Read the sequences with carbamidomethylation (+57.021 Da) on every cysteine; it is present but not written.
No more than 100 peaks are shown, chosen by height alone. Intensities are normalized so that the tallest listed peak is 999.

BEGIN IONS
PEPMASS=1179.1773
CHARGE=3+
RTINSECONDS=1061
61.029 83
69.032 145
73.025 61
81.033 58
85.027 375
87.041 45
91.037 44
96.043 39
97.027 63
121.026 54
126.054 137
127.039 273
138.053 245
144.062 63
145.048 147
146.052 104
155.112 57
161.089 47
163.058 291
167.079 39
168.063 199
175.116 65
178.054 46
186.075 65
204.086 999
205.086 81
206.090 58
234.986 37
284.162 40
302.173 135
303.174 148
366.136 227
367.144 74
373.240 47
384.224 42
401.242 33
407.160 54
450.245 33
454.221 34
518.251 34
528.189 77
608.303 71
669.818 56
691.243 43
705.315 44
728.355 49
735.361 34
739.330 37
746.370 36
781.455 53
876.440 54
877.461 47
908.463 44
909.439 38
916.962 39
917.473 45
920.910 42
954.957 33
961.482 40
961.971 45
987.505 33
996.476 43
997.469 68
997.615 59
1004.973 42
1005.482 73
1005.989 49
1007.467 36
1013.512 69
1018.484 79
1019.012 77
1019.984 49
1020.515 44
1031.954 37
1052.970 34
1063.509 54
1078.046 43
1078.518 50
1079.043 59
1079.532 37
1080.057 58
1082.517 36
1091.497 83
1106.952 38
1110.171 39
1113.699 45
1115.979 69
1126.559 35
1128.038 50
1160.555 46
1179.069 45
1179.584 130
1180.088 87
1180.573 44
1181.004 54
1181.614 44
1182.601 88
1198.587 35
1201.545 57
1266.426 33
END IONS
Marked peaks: 175.116 (y1) | 303.174 (y3) | 450.245 (y4) | 1198.587 (y11) | 302.173 (b3) | 401.242 (b4) | 877.461 (b8) | 284.162 (b3-H2O) | 746.370 (b7-H2O) | 161.089 (a2) | 138.053 (oxonium HexNAc fragment) | 168.063 (oxonium HexNAc-2H2O) | 186.075 (oxonium HexNAc-H2O) | 204.086 (oxonium HexNAc) | 366.136 (oxonium HexHexNAc) | 528.189 (oxonium Hex2HexNAc) | 916.962 (Y0++) | 1018.484 (Y1++) | 205.086 (oxonium HexNAc isotope)
Sequence: TSIVFSEIYAN[+1702.5813]GTFGAR, fairly confident, 90%
Modifications: an N-glycan of composition HexNAc2Hex8 on N11
Formula: C147H231N23O76
Calculated monoisotopic mass: 3534.4918 Da
Mass error: +5.2 ppm
Bonds covered: 7 of 16
Residues the ladder does not order: T1-I3, F5-S6, E7-I8, Y9-T13, G15-A16

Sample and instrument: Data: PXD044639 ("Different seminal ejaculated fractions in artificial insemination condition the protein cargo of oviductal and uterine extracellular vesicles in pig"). The sample is from Sus scrofa domesticus. The sample: strain: Large White x Landrace crossbred sows; time: day 6 after onset of estrus or insemination; method: Agilent 6550 Q-TOF, reversed-phase C18, positive ESI, auto MS/MS. The peptides come from proteins digested with trypsin. The fragments were produced by CID.